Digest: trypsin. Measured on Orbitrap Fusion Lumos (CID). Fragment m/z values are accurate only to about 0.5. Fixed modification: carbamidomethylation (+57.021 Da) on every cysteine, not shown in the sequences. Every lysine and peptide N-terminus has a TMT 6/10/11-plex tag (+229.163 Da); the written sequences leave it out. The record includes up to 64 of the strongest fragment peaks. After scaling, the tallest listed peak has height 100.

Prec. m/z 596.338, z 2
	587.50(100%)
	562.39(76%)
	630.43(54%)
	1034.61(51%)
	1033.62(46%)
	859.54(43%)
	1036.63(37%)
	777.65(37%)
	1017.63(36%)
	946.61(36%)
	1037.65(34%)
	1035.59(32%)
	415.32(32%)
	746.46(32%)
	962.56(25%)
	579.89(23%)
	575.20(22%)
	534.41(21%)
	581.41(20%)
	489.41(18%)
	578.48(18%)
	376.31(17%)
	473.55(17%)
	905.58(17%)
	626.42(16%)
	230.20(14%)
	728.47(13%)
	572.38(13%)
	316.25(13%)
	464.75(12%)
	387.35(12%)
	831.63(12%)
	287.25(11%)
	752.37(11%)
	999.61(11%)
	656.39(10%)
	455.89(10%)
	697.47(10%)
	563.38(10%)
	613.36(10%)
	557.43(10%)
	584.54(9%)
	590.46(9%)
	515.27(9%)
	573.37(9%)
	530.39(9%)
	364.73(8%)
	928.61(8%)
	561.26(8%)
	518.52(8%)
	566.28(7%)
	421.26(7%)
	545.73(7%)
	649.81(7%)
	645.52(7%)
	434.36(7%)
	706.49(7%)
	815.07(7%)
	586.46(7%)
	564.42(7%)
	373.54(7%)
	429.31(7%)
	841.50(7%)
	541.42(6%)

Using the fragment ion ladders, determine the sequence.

Precursor (2+) at m/z 596.338: neutral mass 1190.661 Da.

y fragments, read from the C-terminus, starting with one water and one proton (19.018):
y 630.43: +611.41 = an unread stretch
y 777.65: +147.22 = F
y 905.58: +127.93 = Q
Intact peptide (MH+) less the final y ion: 286.09 = G with the terminal +229.16

b-ion ladder, read starting at the N-terminus, from a single proton (1.007):
b1 287.25: +286.24 = G with the terminal +229.16
b2 415.32: +128.07 = Q
b3 562.39: +147.07 = F
b5 746.46: +184.07 = a gap, perhaps A + L/I, or P + S
b6 859.54: +113.08 = L/I
b7 946.61: +87.07 = S
b8 1017.63: +71.02 = A
Gap from the last b ion to MH+ - H2O: 156.03 = R

Combined: GQF{184.07}LSAR. These steps give only the mass of each gap. Each L may be isoleucine.

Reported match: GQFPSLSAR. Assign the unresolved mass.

PS weighs 184.085, for the gap of 184.07.
Whole peptide: calculated 1190.661 Da, measured 1190.661.

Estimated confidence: 0.99
Annotated peaks: 287.25 b1; 387.35 a2; 415.32 b2; 429.31 y4-NH3; 534.41 a3; 562.39 b3; 563.38 b3+i; 587.50 p-H2O²⁺; 613.36 y6-NH3; 630.43 y6; 728.47 b5-H2O; 746.46 b5; 777.65 y7; 841.50 b6-H2O; 859.54 b6; 905.58 y8; 928.61 b7-H2O; 946.61 b7; 999.61 b8-H2O; 1017.63 b8